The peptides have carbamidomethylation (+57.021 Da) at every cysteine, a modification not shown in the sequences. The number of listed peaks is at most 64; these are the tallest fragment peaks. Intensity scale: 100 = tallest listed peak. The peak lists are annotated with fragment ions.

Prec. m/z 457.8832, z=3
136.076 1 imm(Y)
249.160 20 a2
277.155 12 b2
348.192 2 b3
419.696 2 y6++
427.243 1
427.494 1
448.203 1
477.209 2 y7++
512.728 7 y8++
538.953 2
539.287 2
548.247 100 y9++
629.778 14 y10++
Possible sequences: {"LYAADFSHEYR": 0.99}
Formula: C63H86N16O19
Cleavages seen: 5 of 10
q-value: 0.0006
Observed mass: 1370.628 Da

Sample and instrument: The sample was obtained from Salmonella enterica subsp. enterica serovar Typhimurium str. LT2. Experimental condition: strain: LT2; treatment: DSSO cross-linker. The digestion used trypsin. The fragmentation method was CID, and the measurements were made on Orbitrap Fusion Lumos.